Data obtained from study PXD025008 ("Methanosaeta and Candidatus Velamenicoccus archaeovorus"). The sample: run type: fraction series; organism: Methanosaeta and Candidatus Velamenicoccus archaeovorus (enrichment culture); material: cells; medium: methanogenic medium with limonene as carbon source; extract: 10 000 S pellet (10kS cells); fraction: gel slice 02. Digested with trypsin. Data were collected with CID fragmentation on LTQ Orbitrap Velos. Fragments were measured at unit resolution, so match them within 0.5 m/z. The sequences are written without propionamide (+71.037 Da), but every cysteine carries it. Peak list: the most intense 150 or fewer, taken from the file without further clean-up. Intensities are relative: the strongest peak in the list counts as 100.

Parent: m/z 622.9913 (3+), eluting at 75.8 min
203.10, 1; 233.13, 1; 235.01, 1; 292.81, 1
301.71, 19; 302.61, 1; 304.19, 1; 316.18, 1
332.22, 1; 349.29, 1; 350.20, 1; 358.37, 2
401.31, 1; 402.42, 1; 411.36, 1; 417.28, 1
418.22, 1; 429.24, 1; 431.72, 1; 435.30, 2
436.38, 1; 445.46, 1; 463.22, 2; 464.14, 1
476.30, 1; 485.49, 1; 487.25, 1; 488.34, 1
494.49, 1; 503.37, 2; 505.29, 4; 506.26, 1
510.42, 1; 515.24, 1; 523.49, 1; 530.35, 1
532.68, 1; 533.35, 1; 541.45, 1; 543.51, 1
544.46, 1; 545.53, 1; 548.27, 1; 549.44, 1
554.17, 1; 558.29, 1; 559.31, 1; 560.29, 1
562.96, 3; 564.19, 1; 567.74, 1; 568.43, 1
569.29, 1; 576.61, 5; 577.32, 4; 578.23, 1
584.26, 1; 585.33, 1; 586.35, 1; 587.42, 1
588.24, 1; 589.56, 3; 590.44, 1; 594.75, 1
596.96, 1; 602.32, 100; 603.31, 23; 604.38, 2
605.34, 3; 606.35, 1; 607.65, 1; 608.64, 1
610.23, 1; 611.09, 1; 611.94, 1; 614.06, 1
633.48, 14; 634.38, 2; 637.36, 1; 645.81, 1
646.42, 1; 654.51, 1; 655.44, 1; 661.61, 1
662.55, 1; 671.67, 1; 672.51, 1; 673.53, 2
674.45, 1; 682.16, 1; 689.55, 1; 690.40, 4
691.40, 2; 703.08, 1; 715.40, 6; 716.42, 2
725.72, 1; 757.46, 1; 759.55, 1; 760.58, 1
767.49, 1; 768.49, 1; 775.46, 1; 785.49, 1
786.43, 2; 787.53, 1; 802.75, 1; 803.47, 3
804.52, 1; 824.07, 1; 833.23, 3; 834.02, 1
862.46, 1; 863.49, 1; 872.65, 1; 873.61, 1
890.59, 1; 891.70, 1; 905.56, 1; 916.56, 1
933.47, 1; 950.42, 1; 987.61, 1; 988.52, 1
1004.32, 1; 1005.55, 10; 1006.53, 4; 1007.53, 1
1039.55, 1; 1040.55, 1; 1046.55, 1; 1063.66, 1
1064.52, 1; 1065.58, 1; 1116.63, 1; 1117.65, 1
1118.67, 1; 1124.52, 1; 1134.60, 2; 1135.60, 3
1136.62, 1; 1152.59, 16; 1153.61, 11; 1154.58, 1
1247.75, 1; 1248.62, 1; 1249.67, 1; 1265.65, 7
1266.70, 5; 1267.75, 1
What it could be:
1. TTFLNILSDFIPSNER, confident
PTMs: none; Calculated monoisotopic mass: 1865.9523 Da; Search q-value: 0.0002; Neutral mass: 1865.952 Da
Peak annotations:
m/z 602.32: y5
m/z 603.31: y5 isotope
m/z 301.71: y5²⁺
m/z 1152.59: b10
m/z 633.48: b11²⁺
m/z 1153.61: b10 isotope
m/z 1005.55: b9
m/z 1265.65: b11
m/z 715.40: y6
m/z 1266.70: b11 isotope
m/z 577.32: b5
m/z 690.40: b6
m/z 1006.53: b9 isotope
m/z 505.29: y4
m/z 589.56: y10²⁺
m/z 833.23: y14²⁺
m/z 1135.60: b10-NH3
m/z 803.47: b7
m/z 358.37: y6²⁺
m/z 463.22: b4
m/z 1134.60: b10-H2O
m/z 691.40: b6 isotope
m/z 1136.62: b10-NH3 isotope
m/z 506.26: y4 isotope
m/z 804.52: b7 isotope
m/z 578.23: b5 isotope
m/z 464.14: b4 isotope